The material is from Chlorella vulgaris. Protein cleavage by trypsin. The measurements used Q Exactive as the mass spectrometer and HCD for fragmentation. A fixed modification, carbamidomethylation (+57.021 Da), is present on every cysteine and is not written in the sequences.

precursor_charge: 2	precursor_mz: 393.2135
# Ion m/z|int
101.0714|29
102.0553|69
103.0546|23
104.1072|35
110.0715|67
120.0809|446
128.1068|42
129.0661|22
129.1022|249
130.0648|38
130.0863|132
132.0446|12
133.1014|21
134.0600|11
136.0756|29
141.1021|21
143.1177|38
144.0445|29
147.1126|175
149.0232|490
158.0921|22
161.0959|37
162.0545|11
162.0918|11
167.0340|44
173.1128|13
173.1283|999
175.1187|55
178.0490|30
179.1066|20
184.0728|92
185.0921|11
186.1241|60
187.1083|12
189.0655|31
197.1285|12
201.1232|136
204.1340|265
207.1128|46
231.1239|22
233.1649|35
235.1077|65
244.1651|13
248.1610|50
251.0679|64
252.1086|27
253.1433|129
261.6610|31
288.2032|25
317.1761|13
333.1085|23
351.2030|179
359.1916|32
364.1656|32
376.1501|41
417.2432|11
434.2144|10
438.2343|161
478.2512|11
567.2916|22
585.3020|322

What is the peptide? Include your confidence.
SLFSFGK
Assignment confidence: 99%

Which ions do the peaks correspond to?
- a2+, 173.1283
- immonium F, 120.0809
- y5+, 585.3020
- y2+, 204.1340
- y1-H2O+, 129.1022
- y3+, 351.2030
- y1+, 147.1126
- y4+, 438.2343
- b2+, 201.1232
- y1-NH3+, 130.0863
- internal-FS, 235.1077
- y2-H2O+, 186.1241
- internal-FS-CO, 207.1128
- y5-H2O+, 567.2916
- y2-NH3+, 187.1083

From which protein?
PDZ domain-containing protein (D9Q98_004147, A0A9D4TRE5), residues 324 to 330.

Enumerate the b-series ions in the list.
b2.

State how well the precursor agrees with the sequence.
We calculate m/z 393.2132, so the error is +0.6 ppm.

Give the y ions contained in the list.
y1, y2, y3, y4 and y5.